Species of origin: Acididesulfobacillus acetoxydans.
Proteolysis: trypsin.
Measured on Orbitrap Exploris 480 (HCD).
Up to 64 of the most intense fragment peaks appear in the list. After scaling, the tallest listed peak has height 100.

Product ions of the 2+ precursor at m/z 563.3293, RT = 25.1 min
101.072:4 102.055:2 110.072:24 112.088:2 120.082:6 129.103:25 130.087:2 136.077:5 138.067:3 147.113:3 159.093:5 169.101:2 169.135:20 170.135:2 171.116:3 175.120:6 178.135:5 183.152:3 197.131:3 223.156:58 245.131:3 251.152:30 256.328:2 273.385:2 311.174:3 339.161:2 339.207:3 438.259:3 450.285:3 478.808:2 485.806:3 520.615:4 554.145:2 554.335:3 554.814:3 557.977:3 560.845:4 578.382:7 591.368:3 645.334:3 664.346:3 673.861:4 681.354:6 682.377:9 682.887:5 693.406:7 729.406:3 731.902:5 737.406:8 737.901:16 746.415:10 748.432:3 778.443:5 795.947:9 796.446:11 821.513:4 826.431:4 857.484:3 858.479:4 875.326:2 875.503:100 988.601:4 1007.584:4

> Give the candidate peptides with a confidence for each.
HIPFIETIR
How sure: very strong, 99%

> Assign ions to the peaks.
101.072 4 none
102.055 2 Imm-E
110.072 24 Imm-H
112.088 2 Imm-R-NH3
120.082 6 Imm-F
129.103 25 none
130.087 2 none
136.077 5 none
138.067 3 none
147.113 3 none
159.093 5 none
169.101 2 none
169.135 20 none
170.135 2 none
171.116 3 none
175.120 6 y1
178.135 5 none
183.152 3 none
197.131 3 none
223.156 58 a2
245.131 3 internal PF
251.152 30 b2
256.328 2 none
273.385 2 none
311.174 3 none
339.161 2 none
339.207 3 none
438.259 3 y7²⁺
450.285 3 none
478.808 2 none
485.806 3 none
520.615 4 none
554.145 2 none
554.335 3 none
554.814 3 p-NH3²⁺
557.977 3 none
560.845 4 none
578.382 7 none
591.368 3 none
645.334 3 none
664.346 3 none
673.861 4 none
681.354 6 none
682.377 9 none
682.887 5 none
693.406 7 none
729.406 3 none
731.902 5 none
737.406 8 b6
737.901 16 none
746.415 10 none
748.432 3 none
778.443 5 y6
795.947 9 none
796.446 11 none
821.513 4 none
826.431 4 none
857.484 3 y7-H2O
858.479 4 y7-NH3
875.326 2 none
875.503 100 y7
988.601 4 y8
1007.584 4 none

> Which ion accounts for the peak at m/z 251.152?
m/z 251.152 is due to b2, that is, the first 2 residues (HI), charge 1+.

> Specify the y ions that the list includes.
y1, y6, y7 and y8.